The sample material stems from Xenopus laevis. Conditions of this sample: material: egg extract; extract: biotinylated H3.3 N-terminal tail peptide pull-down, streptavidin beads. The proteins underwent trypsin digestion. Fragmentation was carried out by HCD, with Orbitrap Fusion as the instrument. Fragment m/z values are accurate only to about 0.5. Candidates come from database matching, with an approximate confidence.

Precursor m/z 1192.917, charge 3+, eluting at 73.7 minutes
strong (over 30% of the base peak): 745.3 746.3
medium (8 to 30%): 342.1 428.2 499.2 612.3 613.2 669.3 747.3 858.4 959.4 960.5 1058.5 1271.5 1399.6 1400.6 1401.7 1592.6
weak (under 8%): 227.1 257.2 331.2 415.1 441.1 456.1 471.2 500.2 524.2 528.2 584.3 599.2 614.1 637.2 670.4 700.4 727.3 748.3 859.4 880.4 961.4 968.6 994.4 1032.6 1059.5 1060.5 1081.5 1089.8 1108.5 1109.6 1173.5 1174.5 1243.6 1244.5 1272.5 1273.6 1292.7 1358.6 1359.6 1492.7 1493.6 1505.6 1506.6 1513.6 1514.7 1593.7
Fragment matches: 331.2 y3 +LAK, 745.3 y7, 858.4 y8 +I, 959.4 y9 +T, 1058.5 y10 +V, 1173.5 y11 +D, 1399.6 y13 +PE, 700.4 y13^2, 1513.6 y14 +N, 499.2 b4, 612.3 b5 +L, 669.3 b6 +G, 880.4 b8 +PN, 994.4 b9 +N, 1108.5 b10 +N, 1271.5 b11 +Y, 1358.6 b12 +S, 1505.6 b13 +F, 1592.6 b14 +S, 1032.6 b18^2, 727.3 y7-H2O, 584.3 a5, 1243.6 a11, 500.2 b4 13C, 613.2 b5 13C, 670.4 b6 13C, 746.3 y7 13C, 960.5 y9 13C, 1059.5 y10 13C, 1109.6 b10 13C, 1272.5 b11 13C, 1359.6 b12 13C, 1400.6 y13 13C, 1506.6 b13 13C, 1514.7 y14 13C, 1593.7 b14 13C
Proposed sequence: RGWVLGPNNNYSFSSQQQNPEDVTIPSTELAK (prob. 0.99)
Molecular formula: C156H238N44O53 | Intensity explained: 74% | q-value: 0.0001 | Precursor neutral mass: 3575.729 Da